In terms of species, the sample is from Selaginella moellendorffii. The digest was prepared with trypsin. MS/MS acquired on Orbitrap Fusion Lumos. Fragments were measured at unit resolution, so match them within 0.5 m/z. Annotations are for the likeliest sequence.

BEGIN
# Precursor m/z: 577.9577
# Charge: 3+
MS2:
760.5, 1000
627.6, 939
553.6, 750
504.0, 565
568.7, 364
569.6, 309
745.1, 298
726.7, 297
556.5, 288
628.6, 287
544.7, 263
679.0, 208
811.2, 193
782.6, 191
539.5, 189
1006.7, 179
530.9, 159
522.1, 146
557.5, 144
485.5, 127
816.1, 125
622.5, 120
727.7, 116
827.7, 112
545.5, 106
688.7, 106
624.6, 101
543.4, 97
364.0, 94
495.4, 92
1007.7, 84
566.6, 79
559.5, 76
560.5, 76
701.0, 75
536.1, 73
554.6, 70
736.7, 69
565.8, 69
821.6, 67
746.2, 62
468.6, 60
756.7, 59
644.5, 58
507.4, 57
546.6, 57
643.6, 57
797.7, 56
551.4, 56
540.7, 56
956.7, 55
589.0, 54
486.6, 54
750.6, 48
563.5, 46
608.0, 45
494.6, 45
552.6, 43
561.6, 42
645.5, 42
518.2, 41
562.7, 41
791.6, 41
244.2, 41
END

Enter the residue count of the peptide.
A total of 16 residues.

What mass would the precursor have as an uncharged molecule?
1730.851 Da. Working: subtract the proton mass 1.00728 from the m/z, then multiply by 3.

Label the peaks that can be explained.
244.2  y(2)+
364.0  y(7)++
485.5  y(4)+
486.6  y(4)+ 13C
504.0  b(9)++
539.5  y(5)-NH3+
553.6  b(10)++
556.5  y(5)+
589.0  b(11)++
624.6  b(12)++
627.6  y(6)+
628.6  y(6)+ 13C
688.7  b(13)++
726.7  y(7)+
727.7  y(7)+ 13C
745.1  b(14)++
797.7  y(8)+
821.6  b(7)+
1006.7  b(9)+
1007.7  b(9)+ 13C

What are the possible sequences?
SKEM(ox)EEANAVAAQLPK
Confidence: near certain
Alternative assignments: none in contention

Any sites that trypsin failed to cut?
No cut occurred after K2, so the count is 1.